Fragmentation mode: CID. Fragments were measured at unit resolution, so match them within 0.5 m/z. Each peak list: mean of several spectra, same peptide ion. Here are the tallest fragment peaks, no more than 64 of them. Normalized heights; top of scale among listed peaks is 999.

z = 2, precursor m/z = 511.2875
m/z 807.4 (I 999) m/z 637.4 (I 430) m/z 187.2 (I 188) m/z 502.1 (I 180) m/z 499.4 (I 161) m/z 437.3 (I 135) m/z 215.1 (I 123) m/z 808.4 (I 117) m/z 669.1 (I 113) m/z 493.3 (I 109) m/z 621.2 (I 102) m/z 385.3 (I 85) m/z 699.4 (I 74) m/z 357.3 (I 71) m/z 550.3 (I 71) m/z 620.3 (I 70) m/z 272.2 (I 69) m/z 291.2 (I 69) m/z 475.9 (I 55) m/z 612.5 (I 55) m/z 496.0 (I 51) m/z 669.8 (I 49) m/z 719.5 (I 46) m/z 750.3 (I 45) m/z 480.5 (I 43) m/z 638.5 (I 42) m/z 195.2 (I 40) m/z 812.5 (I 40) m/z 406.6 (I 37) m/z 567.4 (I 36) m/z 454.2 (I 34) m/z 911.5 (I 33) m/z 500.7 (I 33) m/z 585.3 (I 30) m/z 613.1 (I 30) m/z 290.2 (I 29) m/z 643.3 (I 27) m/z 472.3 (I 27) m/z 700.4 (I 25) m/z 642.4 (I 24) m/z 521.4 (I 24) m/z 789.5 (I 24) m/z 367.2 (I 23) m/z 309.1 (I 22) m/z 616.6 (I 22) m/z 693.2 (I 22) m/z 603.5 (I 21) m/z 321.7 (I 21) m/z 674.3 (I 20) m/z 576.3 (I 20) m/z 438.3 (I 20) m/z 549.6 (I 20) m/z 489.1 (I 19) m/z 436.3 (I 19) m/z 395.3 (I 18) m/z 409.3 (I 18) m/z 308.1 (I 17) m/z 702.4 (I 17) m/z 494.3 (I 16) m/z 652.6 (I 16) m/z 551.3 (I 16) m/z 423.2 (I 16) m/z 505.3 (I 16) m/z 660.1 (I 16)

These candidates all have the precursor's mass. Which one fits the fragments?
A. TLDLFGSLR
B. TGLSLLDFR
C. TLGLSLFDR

C
b and y ions that find a matching peak: 3 for A, 8 for B and 11 for C.

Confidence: 0.99
Fragment ions: 187.2 a2 | 215.1 b2 | 290.2 y2 | 357.3 a4 | 385.3 b4 | 437.3 y3 | 438.3 y3 isotope | 454.2 b5-H2O | 472.3 b5 | 502.1 p-H2O++ | 550.3 y4 | 551.3 y4 isotope | 567.4 b6-H2O | 585.3 b6 | 620.3 y5-NH3 | 637.4 y5 | 638.5 y5 isotope | 750.3 y6 | 789.5 y7-H2O | 807.4 y7 | 808.4 y7 isotope